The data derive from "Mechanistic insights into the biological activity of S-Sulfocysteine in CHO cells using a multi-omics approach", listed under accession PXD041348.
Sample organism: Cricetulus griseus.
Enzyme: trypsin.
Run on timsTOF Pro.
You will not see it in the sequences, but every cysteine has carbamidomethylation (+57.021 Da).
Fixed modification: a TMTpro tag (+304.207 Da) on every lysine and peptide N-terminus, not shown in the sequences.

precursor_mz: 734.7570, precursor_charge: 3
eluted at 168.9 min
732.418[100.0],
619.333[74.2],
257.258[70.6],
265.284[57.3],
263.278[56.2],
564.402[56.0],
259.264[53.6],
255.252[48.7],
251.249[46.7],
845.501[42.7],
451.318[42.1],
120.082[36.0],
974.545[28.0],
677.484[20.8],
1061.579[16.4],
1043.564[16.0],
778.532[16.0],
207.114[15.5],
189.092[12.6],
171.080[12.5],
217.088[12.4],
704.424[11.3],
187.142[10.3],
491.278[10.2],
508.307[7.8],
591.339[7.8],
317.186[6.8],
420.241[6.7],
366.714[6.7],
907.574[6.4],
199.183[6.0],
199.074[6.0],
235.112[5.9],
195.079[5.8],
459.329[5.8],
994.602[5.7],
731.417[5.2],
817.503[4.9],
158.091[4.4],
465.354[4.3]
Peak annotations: 120.082 -> imm F, 420.241 -> b1, 451.318 -> y1, 491.278 -> b2, 564.402 -> y2, 591.339 -> a3, 619.333 -> b3, 677.484 -> y3, 704.424 -> a4, 732.418 -> b4, 778.532 -> y4, 817.503 -> a5, 845.501 -> b5, 907.574 -> y5, 974.545 -> b6, 994.602 -> y6, 1043.564 -> b7-18, 1061.579 -> b7
Sequences that fit:
1. DAQLLESFSETLLK | 0.99
Modified residues: only the fixed ones
Chemical formula: C87[13C]14H166N18[15N]4O31
Intensity explained: 52%
Cleavages seen: 13 of 13
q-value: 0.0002
Residues the ladder does not order: none